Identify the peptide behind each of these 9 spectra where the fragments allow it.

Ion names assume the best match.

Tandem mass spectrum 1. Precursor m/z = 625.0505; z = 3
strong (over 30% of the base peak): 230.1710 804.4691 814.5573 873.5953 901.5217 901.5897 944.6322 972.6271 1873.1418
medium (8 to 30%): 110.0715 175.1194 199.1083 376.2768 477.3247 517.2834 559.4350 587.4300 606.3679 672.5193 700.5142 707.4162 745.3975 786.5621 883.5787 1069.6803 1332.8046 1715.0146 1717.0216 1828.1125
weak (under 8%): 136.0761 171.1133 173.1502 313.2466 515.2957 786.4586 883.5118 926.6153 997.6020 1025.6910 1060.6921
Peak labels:
y1 376.2768
y2 477.3247
y3 606.3679
y4 707.4162
y5 804.4691
y6 901.5217
b1 587.4300
b2 700.5142
b3 814.5573
b4 901.5897
b5 972.6271
b6 1069.6803
y5-H2O 786.4586
y6-H2O 883.5118
b4-H2O 883.5787
a1 559.4350
a2 672.5193
a3 786.5621
a4 873.5953
a5 944.6322
parent 1873.1418
PT-CO internal 171.1133
PT internal 199.1083
intact tag 230.1710
Sequence: [TMT6plex]-K[TMT6plex]INSAPPTETK[TMT6plex]
Estimated confidence: 0.99
Also possible: none found
Chemical formula: C75[13C]12H148N17[15N]3O24 | Share of listed intensity explained: 85% | Backbone bonds with an ion: 10 of 10 | Protein: Bromodomain adjacent to zinc finger domain protein 1A (BAZ1A, Q9NRL2)

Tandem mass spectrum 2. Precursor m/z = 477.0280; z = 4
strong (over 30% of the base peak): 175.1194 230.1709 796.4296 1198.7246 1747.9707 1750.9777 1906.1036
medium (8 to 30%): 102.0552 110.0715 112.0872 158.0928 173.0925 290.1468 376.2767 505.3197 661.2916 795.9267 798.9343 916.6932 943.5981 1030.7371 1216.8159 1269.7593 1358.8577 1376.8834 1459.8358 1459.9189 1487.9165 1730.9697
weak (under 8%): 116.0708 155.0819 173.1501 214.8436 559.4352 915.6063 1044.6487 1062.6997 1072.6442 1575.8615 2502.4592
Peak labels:
y1 175.1194
y2 290.1468
y6 661.2916
b6 1358.8577
b9 1730.9697
y1-NH3 158.0928
a1 559.4352
a2 916.6932
a3 1030.7371
imm(E) 102.0552
imm(R-NH3) 112.0872
intact tag 230.1709
Sequence: [TMT6plex]-K[TMT6plex]K[TMT6plex]NWGGQEDR
Estimated confidence: 0.90
Also possible: none found
Chemical formula: C75[13C]12H140N21[15N]3O23 | Share of listed intensity explained: 35% | Backbone bonds with an ion: 4 of 9 | Protein: Pre-B-cell leukemia transcription factor-interacting protein 1 (PBXIP1, Q96AQ6)

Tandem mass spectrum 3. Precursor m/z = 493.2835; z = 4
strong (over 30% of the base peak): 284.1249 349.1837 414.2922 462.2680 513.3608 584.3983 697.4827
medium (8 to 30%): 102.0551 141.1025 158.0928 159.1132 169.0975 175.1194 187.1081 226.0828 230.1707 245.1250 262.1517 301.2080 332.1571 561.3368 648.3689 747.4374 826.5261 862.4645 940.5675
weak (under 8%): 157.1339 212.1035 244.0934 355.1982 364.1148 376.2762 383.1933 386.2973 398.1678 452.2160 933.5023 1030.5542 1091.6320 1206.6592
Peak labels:
y1 175.1194
y2 262.1517
y3 349.1837
y4 462.2680
y5 561.3368
y6 648.3689
y7 747.4374
y8 862.4645
y9 933.5023
y10 1030.5542
b1 301.2080
b2 414.2922
b3 513.3608
b4 584.3983
b5 697.4827
b6 826.5261
b7 940.5675
y1-NH3 158.0928
y2-NH3 245.1250
y3-NH3 332.1571
b9-NH3 1091.6320
b10-NH3 1206.6592
a2 386.2973
PA-CO internal 141.1025
VS-CO internal 159.1132
PA internal 169.0975
VS internal 187.1081
NP internal 212.1035
EN-H2O internal 226.0828
EN internal 244.0934
PAD internal 284.1249
PADV internal 383.1933
NPAD internal 398.1678
imm(E) 102.0551
intact tag 230.1707
Sequence: [TMT6plex]-AIVAIENPADVSVISSR
Estimated confidence: 0.99
Also possible: none found
Chemical formula: C83[13C]4H149N22[15N]O28 | Share of listed intensity explained: 97% | Backbone bonds with an ion: 16 of 16

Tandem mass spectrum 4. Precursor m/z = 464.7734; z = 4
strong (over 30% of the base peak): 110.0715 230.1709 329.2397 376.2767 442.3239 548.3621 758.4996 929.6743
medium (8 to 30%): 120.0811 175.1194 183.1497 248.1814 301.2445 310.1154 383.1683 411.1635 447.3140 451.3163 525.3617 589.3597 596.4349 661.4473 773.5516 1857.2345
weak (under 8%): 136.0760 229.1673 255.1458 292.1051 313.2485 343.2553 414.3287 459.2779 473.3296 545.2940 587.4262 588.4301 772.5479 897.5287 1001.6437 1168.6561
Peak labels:
y1 376.2767
y2 447.3140
y3 548.3621
y4 661.4473
y5 758.4996
y9 1168.6561
b1 329.2397
b2 442.3239
b3 589.3597
b3-CH4SO 525.3617
b7-CH4SO 897.5287
a1 301.2445
a2 414.3287
GDH internal 310.1154
TGDH internal 411.1635
imm(H) 110.0715
intact tag 230.1709
Sequence: [TMT6plex]-VIM[Oxidation]VTGDHPITAK[TMT6plex]
Estimated confidence: 0.99
Also possible: none found
Chemical formula: C77[13C]8H144N18[15N]2O23S | Share of listed intensity explained: 63% | Backbone bonds with an ion: 9 of 12

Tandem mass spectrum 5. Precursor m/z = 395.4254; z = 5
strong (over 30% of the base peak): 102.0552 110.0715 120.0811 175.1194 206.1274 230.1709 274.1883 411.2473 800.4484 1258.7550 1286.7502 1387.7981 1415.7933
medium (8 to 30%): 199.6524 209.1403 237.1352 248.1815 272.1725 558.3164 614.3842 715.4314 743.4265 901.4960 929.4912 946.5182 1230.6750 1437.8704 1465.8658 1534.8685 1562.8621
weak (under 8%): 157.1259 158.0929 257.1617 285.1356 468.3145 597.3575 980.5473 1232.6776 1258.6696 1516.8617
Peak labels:
y1 175.1194
y2 274.1883
y3 411.2473
y3^2 206.1274
y4 558.3164
y8 1230.6750
b3 614.3842
b4 743.4265
b5 800.4484
b6 929.4912
b7 1286.7502
b8 1415.7933
b9 1562.8621
y1-NH3 158.0929
y2-NH3 257.1617
b2-NH3 468.3145
b3-NH3 597.3575
a4 715.4314
a6 901.4960
a7 1258.7550
a8 1387.7981
a9 1534.8685
HV-CO internal 209.1403
HV internal 237.1352
FH internal 285.1356
imm(E) 102.0552
imm(H) 110.0715
imm(F) 120.0811
intact tag 230.1709
Sequence: [TMT6plex]-RVEEGEK[TMT6plex]EFHVR
Estimated confidence: 0.99
Also possible: none found
Chemical formula: C81[13C]8H143N23[15N]2O25 | Share of listed intensity explained: 88% | Backbone bonds with an ion: 9 of 11 | Protein: Platelet-activating factor acetylhydrolase 2, cytoplasmic (PAFAH2, Q99487)

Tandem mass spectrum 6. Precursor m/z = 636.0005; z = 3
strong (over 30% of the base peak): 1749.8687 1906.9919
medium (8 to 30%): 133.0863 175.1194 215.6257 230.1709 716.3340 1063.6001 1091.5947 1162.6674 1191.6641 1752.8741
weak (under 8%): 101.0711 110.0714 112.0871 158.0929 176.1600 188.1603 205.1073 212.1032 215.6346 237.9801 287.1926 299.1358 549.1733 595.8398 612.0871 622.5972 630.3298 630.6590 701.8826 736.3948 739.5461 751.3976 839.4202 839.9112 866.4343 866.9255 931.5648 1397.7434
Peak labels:
y1 175.1194
y6 716.3340
b1 287.1926
b5 931.5648
b6 1091.5947
b7^2 595.8398
b12^2 866.4343
y1-NH3 158.0929
a6 1063.6001
parent-NH3^3 630.3298
imm(R-NH3) 112.0871
intact tag 230.1709
Sequence: [TMT6plex]-GTGK[TMT6plex]EC[Carbamidomethyl]VPNSNER
Estimated confidence: 0.90
Also possible: none found
Chemical formula: C72[13C]8H134N22[15N]2O27S | Share of listed intensity explained: 25% | Backbone bonds with an ion: 5 of 12 | Protein: Serotransferrin (TF, Q29443)

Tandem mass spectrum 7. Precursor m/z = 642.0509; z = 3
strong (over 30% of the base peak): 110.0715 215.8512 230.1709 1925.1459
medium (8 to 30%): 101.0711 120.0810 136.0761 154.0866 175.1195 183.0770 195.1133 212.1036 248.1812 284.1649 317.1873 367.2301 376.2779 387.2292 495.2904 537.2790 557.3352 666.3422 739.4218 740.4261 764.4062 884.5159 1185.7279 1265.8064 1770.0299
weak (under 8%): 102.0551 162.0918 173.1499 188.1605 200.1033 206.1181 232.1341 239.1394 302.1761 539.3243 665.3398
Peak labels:
y1 175.1195
y6 739.4218
b7 1185.7279
imm(E) 102.0551
imm(H) 110.0715
intact tag 230.1709
Sequence: [TMT6plex]-AIK[TMT6plex]ELGDHVTNLR
Estimated confidence: 0.60
Also possible: none found

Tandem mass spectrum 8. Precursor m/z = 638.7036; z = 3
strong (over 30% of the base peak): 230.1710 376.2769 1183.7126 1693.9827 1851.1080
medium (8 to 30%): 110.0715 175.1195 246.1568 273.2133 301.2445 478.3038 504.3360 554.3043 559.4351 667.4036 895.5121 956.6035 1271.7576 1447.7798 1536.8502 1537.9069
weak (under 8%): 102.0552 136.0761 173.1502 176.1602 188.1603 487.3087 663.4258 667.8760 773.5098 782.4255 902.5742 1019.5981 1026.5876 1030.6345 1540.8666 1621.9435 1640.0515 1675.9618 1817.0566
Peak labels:
y1 376.2769
y2 504.3360
y3 667.4036
y4 782.4255
y5 895.5121
y9 1537.9069
b5 1019.5981
y2-NH3 487.3087
b7-CH4SO 1183.7126
imm(Y) 136.0761
intact tag 230.1710
Sequence: [TMT6plex]-M[Oxidation]GK[TMT6plex]IDIDYQK[TMT6plex]
Estimated confidence: 0.99
Also possible: none found
Chemical formula: C77[13C]12H147N16[15N]3O24S | Share of listed intensity explained: 37% | Backbone bonds with an ion: 6 of 9 | Protein: Splicing factor 3B subunit 2 (SF3B2, Q13435)

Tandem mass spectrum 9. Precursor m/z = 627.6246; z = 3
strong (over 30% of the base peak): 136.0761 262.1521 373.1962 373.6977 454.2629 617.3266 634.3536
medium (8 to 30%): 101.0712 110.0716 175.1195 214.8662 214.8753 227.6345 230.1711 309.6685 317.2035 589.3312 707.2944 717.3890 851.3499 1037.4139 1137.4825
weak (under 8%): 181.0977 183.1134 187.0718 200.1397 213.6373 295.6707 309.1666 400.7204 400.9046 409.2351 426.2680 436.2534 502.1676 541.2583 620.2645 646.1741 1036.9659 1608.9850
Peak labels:
y1 175.1195
y2 262.1521
y5 620.2645
y6 707.2944
y8 851.3499
y10 1037.4139
b1 317.2035
b2 454.2629
b2^2 227.6345
b3 617.3266
b3^2 309.1666
b4^2 373.1962
b2-H2O 436.2534
a2 426.2680
a3 589.3312
GE internal 187.0718
imm(Q) 101.0712
imm(H) 110.0716
imm(Y) 136.0761
intact tag 230.1711
Sequence: [TMT6plex]-SHYQVGEGSSNEDSR
Estimated confidence: 0.99
Also possible: none found
Chemical formula: C73[13C]4H118N23[15N]O31 | Share of listed intensity explained: 70% | Backbone bonds with an ion: 10 of 14 | Protein: CASP8-associated protein 2 (CASP8AP2, Q9UKL3)

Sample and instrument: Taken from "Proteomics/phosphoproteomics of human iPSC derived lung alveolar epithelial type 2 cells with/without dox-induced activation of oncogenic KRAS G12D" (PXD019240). Source organism: Homo sapiens. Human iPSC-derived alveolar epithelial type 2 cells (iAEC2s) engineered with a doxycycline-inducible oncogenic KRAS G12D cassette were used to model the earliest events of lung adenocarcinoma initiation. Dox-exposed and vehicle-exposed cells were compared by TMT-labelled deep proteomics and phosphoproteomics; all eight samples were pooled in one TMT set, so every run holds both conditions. Protease for the digest: trypsin. Which instrument? Q Exactive HF-X. Fragments with a clear isotope pattern were recalculated as singly charged ions.